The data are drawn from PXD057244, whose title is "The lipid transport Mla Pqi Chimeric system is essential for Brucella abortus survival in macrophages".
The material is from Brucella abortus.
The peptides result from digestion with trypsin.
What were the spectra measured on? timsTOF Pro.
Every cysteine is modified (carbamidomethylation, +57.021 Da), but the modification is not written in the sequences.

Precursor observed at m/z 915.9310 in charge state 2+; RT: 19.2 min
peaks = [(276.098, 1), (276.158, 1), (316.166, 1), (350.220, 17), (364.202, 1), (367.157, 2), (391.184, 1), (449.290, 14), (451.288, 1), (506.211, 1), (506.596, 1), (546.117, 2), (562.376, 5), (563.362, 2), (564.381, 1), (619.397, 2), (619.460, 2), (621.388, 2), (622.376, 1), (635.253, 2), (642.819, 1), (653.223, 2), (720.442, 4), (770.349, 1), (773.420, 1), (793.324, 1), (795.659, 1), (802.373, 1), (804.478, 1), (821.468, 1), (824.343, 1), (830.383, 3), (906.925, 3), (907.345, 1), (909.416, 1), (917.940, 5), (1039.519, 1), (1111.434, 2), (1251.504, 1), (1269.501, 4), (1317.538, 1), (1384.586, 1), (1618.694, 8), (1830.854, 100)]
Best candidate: IVHVIGTTGCSAEDDEK
Confidence in the match: 99%
PTMs: only the fixed ones
Calculated mass: 1829.8465 Da
Matched intensity: 80%
Protein match: 4-hydroxy-tetrahydrodipicolinate reductase (dapB, Q576R4)
Stretches of unproven order: I1-V2, T8-C10, S11-A12, E16-K17
Fragment assignments:
y2+: 276.158
y3+: 391.184
y4+: 506.211
y5+: 635.253
y7+: 793.324
y10+: 1111.434
y12+: 1269.501
y15+: 1618.694
b3+: 350.220
b4+: 449.290
b5+: 562.376
b6+: 619.397
b7+: 720.442
y12-H2O+: 1251.504
precursor-H2O++: 906.925
precursor+: 1830.854